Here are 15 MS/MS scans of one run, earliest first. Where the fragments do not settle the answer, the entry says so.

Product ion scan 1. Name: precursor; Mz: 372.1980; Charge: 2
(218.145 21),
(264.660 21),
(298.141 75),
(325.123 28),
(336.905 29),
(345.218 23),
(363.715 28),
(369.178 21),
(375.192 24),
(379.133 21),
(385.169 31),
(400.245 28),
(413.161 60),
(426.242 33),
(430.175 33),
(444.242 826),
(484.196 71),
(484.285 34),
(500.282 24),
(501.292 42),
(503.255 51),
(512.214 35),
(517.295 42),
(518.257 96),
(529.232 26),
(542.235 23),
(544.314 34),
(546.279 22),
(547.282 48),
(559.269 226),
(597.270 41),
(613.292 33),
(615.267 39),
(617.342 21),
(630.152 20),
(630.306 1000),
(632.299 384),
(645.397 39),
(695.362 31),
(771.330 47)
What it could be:
- IADPEAK | weak
Marked peaks: PEA internal 298.141, y4-H2O 426.242, y4 444.242, y5-NH3 542.235, y5 559.269, y6-NH3 613.292, y6 630.306

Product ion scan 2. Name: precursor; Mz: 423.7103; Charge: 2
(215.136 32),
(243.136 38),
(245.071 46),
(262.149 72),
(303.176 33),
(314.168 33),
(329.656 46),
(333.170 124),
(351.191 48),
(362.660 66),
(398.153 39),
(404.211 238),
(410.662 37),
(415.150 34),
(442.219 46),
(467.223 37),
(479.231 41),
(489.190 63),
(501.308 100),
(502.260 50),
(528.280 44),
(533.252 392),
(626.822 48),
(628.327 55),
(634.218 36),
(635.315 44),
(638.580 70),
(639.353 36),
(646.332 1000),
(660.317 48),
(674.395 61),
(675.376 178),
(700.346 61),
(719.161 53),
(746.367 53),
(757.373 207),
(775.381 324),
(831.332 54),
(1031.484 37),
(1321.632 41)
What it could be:
- AELEAADK | strong
Marked peaks: b3 314.168, y3 333.170, y4 404.211, y5 533.252, y6-H2O 628.327, y6 646.332, y7-H2O 757.373, y7 775.381

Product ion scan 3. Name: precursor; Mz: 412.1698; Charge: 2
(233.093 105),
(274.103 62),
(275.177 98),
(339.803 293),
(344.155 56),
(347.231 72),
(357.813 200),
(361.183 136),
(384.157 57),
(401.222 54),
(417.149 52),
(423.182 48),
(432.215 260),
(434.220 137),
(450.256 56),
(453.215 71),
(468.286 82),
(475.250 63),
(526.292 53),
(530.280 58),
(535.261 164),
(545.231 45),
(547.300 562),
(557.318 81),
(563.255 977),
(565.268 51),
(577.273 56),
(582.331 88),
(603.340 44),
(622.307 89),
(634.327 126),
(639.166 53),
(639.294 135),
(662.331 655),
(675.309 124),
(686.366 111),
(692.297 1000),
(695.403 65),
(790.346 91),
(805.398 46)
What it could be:
- MEMAADR | moderate
Marked peaks: a2 233.093, y3-NH3 344.155, y3 361.183, y4 432.215, y5 563.255, y6 692.297

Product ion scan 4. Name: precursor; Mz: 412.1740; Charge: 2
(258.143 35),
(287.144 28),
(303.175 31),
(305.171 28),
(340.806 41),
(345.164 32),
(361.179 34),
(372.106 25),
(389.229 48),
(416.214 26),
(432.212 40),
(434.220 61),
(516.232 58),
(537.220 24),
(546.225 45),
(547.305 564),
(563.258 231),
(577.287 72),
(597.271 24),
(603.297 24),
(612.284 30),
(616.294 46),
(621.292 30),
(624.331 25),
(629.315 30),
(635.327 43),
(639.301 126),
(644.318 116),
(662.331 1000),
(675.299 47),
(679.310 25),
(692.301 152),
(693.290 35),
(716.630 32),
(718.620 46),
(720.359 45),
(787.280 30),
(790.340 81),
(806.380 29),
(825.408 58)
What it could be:
- MEMAADR | moderate
Marked peaks: y3 361.179, y4 432.212, y5-NH3 546.225, y5 563.258, y6 692.301

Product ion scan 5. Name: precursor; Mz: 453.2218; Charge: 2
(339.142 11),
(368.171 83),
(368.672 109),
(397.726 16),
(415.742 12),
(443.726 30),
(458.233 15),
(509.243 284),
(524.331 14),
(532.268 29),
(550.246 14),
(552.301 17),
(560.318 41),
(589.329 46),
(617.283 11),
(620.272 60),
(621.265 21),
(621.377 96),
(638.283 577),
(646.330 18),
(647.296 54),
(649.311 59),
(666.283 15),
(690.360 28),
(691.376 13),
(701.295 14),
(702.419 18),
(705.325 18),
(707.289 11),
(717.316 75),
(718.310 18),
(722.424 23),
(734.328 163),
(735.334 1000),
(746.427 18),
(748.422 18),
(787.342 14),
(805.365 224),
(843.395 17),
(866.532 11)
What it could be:
- AVPEYNGR | weak
Marked peaks: y6²⁺ 368.171, y4 509.243, y5-H2O 620.272, y5-NH3 621.265, y5 638.283, y6-NH3 718.310, y6 735.334

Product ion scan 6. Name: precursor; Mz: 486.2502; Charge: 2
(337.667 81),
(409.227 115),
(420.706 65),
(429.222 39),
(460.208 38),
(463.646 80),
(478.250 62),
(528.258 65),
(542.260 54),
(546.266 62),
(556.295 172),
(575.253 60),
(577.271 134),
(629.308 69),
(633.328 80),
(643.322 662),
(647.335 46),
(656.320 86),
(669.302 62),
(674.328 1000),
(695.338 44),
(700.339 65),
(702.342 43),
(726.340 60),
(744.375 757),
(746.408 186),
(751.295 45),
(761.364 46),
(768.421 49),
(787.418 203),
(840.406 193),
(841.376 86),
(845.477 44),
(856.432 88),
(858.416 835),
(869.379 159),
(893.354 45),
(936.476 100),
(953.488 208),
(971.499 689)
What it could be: unidentified

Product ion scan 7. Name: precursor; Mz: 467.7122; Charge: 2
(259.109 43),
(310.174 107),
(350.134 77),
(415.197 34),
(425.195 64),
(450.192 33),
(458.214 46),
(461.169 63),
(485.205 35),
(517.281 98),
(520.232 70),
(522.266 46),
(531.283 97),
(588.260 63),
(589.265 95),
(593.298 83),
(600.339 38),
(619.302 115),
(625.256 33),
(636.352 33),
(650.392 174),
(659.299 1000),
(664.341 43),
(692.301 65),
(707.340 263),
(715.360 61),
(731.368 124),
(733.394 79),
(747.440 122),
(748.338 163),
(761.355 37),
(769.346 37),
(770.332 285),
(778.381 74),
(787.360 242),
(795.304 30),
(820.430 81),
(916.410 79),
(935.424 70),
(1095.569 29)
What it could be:
- FQAYDYK | strong
Marked peaks: b2-NH3 259.109, y2 310.174, AYD internal 350.134, y3 425.195, y4 588.260, b5 625.256, y5 659.299, y6-H2O 769.346, y6-NH3 770.332, y6 787.360
Likely also present: WEVETDR (2+, m/z 467.71): b3 415.197, y4 520.232, y5 619.302, y6 748.338

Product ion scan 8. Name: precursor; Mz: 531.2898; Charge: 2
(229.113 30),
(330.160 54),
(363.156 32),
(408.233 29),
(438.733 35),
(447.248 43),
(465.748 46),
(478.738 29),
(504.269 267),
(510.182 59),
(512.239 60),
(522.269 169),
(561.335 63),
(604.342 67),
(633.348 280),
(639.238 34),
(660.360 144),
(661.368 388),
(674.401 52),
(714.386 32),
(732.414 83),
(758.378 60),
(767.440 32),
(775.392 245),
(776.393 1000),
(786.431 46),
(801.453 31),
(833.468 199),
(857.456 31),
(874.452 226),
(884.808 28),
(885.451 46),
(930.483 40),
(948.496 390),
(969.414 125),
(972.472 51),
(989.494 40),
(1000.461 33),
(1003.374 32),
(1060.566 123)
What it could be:
- IDTVSVSVNK | strong
Marked peaks: b2 229.113, b3 330.160, y8-H2O²⁺ 408.233, y4 447.248, y9-H2O²⁺ 465.748, y6 633.348, y7 732.414, y8 833.468, y9-H2O 930.483, y9 948.496

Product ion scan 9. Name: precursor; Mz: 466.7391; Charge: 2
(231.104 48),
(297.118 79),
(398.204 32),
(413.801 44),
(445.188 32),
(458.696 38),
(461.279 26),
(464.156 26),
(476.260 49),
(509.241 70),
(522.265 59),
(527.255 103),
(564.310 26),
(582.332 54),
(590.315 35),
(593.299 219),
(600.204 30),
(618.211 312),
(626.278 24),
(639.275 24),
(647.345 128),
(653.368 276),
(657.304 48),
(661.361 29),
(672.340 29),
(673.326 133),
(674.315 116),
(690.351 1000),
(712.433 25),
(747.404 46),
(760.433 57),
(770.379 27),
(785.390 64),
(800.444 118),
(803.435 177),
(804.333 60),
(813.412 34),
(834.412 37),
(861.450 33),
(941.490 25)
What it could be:
- EIPAEFAR | moderate
Marked peaks: y4 522.265, y5 593.299, y6-H2O 672.340, y6-NH3 673.326, y6 690.351, y7 803.435

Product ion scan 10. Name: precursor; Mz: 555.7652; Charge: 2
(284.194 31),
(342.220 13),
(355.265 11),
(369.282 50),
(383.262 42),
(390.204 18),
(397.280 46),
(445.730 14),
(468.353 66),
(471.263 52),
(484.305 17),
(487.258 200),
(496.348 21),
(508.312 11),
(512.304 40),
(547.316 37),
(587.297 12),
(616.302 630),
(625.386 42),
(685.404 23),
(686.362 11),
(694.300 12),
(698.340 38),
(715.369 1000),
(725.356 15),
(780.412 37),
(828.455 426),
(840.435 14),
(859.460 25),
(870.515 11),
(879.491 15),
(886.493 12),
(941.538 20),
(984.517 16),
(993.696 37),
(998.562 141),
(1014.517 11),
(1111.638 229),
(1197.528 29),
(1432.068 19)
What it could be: none found
Part of the spectrum fits: IGLIVEGSPAR (2+, m/z 556.32): b4 397.280, b5 496.348, y6 616.302, y7 715.369, y8 828.455, y9 941.538, y10 998.562

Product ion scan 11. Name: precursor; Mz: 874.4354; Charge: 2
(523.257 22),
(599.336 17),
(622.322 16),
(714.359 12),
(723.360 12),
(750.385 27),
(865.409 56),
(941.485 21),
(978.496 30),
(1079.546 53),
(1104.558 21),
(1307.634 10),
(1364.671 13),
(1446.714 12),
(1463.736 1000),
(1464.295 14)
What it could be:
- VQGRKPMGGNSSRM[Oxidation]AR | weak
- VQGRKPM[Oxidation]GGNSSRMAR | very weak
Marked peaks (top candidate): y6 723.360, y12 1307.634, y13-NH3 1446.714, y13 1463.736

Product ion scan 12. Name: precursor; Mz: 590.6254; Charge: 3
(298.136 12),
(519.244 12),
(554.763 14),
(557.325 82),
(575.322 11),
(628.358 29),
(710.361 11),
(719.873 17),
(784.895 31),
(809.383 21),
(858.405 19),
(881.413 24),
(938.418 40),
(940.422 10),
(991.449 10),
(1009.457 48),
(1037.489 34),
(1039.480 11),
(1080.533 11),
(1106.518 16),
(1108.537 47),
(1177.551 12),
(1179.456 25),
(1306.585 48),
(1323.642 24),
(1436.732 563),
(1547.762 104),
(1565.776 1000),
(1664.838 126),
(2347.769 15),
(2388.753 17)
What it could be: none found

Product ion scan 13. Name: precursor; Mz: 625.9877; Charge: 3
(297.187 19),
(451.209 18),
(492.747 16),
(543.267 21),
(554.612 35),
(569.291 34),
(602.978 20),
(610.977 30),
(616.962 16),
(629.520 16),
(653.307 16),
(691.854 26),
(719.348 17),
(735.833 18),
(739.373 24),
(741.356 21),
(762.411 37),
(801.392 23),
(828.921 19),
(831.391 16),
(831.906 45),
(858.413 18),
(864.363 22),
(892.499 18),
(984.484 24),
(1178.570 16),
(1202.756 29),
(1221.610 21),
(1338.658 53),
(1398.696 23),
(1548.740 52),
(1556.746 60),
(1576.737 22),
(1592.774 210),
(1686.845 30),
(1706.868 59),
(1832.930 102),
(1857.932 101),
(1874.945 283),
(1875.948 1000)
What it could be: unidentified

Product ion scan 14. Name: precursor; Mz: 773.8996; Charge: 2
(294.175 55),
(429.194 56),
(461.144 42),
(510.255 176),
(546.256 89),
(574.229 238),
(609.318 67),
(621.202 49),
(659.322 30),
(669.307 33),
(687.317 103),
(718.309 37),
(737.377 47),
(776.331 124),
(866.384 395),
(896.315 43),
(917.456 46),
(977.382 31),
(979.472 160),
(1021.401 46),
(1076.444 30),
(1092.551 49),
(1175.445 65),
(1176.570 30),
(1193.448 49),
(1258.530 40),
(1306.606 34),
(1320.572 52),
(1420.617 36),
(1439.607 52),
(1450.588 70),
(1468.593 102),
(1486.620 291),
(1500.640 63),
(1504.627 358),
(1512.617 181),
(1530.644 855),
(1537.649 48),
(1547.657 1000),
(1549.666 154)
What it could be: not identified

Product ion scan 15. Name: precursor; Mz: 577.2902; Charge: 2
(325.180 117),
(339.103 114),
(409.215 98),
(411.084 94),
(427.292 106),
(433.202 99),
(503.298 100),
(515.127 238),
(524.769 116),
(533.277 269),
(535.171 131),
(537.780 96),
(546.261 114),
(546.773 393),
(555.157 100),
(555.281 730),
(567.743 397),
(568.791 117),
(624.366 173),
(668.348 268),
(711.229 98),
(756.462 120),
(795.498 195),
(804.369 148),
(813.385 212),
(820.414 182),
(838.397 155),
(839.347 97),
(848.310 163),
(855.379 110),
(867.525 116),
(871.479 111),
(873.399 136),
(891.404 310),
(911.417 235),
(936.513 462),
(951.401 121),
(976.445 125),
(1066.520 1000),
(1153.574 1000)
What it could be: no peptide assigned

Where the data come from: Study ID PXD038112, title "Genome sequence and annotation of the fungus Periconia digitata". The analysed material came from Periconia digitata. The sample: strain: Y3 (CNCM I-4278); material: mycelium. Protease: trypsin. These spectra were measured on timsTOF Pro.